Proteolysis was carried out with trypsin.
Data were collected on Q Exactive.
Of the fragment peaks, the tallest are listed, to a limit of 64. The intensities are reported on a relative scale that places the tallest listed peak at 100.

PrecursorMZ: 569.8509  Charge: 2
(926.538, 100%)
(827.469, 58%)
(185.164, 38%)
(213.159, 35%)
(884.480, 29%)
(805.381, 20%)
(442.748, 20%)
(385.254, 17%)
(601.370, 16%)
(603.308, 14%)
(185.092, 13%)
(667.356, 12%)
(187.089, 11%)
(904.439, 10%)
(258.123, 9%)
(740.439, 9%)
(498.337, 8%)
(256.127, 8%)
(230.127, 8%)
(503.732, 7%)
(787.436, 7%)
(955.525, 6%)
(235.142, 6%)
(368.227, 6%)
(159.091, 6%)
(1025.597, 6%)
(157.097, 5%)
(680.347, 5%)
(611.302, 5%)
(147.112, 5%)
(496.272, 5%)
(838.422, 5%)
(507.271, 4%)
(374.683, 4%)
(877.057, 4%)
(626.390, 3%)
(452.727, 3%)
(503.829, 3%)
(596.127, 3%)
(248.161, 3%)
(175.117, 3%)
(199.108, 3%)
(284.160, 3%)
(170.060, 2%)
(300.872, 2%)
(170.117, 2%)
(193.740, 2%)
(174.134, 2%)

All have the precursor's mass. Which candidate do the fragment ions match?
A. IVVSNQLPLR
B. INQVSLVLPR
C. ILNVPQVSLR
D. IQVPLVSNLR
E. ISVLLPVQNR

Pick A, IVVSNQLPLR.

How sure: high, 99%
Ions assigned:
m/z 926.54: y8
m/z 827.47: y7
m/z 185.16: a2
m/z 213.16: b2
m/z 385.25: y3
m/z 740.44: y6
m/z 498.34: y4
m/z 368.23: y3-NH3
m/z 1025.60: y9
m/z 496.27: b5-NH3
m/z 626.39: y5
m/z 175.12: y1
Likely interfering peptide: SPAPGEPPFIK (2+), giving y1 147.11, b2 185.09, b3 256.13, y5 601.37, y7 787.44, y8 884.48, y9 955.53